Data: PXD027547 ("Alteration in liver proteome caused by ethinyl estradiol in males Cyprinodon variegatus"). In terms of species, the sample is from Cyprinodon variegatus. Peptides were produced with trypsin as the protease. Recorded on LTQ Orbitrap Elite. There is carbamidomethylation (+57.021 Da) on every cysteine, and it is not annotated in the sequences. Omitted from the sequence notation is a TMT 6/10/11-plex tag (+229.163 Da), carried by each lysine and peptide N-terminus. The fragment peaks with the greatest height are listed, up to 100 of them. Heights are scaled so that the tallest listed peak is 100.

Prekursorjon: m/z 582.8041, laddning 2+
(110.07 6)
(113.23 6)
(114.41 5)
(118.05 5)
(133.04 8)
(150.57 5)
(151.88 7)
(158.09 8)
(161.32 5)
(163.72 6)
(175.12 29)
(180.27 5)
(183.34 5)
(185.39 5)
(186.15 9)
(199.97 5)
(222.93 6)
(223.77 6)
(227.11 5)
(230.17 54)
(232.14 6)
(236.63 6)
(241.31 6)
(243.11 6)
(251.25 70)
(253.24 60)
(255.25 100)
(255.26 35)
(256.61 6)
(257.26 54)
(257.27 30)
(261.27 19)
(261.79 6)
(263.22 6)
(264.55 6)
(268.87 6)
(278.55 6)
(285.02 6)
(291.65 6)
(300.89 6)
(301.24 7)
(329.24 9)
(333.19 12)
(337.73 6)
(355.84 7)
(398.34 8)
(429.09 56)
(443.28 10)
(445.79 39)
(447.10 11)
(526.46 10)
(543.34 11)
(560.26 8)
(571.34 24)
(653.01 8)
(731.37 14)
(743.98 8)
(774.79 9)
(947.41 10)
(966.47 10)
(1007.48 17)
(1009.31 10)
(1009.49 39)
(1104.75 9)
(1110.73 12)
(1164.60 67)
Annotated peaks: 175.12 is y1 | 232.14 is y2 | 333.19 is y3 | 329.24 is b1 | 443.28 is b2 | 571.34 is b3 | 731.37 is b4 | 158.09 is y1-NH3 | 301.24 is a1 | 543.34 is a3 | 1164.60 is precursor | 133.04 is Imm-C(cam) | 230.17 is cleaved tag
Candidates, best first:
#1 VNQCTTGR (strong, 90%)
Elemental formula: C43[13C]4H82N15[15N]O16S; Backbone bonds with an ion: 7 of 7; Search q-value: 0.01